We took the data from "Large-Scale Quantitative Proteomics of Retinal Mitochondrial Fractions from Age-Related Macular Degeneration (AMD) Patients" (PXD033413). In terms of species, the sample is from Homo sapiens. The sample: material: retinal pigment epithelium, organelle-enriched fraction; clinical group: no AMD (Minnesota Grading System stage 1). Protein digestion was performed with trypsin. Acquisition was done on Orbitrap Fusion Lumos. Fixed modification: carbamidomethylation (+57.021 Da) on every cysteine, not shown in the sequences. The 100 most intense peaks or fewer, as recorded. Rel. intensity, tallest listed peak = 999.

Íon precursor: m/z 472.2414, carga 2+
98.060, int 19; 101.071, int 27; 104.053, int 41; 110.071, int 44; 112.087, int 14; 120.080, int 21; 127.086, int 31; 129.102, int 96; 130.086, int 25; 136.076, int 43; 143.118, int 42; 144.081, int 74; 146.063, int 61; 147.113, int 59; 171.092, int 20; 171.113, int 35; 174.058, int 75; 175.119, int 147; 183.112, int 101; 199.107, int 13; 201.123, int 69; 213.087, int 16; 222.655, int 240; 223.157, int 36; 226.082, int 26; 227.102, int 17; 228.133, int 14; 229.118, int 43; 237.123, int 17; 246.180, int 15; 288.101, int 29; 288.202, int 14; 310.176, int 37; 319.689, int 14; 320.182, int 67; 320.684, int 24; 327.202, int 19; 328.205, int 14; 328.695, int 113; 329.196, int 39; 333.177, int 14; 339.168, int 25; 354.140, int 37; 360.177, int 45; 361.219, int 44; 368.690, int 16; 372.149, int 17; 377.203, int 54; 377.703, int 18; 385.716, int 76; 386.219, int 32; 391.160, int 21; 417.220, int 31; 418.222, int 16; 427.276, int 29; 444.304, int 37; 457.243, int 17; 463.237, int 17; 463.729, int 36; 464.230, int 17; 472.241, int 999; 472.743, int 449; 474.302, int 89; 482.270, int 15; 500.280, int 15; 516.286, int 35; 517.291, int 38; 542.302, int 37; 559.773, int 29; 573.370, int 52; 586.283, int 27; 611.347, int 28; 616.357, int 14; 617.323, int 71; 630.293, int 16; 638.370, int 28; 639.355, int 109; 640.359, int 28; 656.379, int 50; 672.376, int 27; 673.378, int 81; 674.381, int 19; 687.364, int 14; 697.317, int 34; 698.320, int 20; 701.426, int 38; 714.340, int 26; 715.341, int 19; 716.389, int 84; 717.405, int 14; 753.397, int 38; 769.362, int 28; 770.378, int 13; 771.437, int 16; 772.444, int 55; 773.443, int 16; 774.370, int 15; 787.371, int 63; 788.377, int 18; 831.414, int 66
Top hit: [+42.0106]-MNPDLRR
Reliability: almost certain, 98%
Chemical formula: C38H66N14O12S; Theoretical neutral mass: 942.4705 Da; Share of listed intensity explained: 52%; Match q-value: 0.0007; Source protein: Peroxisomal acyl-coenzyme A oxidase 1 (ACOX1, Q15067); Precursor neutral mass: 942.468 Da
Fragment assignments: prec²⁺ = 472.241 | prec²⁺ isotope = 472.743 | y1 = 175.119 | y5²⁺ = 328.695 | y5-NH3 = 639.355 | y6²⁺ = 385.716 | b1 = 174.058 | y5-NH3²⁺ = 320.182 | a1 = 146.063 | y6-NH3²⁺ = 377.203 | y5 = 656.379 | imm(M) = 104.053 | y5²⁺ isotope = 329.196 | y6-NH3 = 753.397 | y3 = 444.304 | y4-NH3 = 542.302 | prec-NH3²⁺ = 463.729 | y6²⁺ isotope = 386.219 | y3-NH3 = 427.276 | b2 = 288.101 | y5-NH3 isotope = 640.359 | b6 = 769.362 | y5-H2O = 638.370 | y5-NH3²⁺ isotope = 320.684 | y6-NH3²⁺ isotope = 377.703 | prec-H2O²⁺ = 463.237 | prec-NH3²⁺ isotope = 464.230 | internal PDLR = 482.270 | y5-H2O²⁺ = 319.689 | imm(R-NH3) = 112.087
Further peaks fit a co-eluting peptide: AVVGVVAGGGR (2+), giving b2 = 171.113 | b4 = 327.202 | y5 = 417.220 | y6 = 516.286 | y8 = 672.376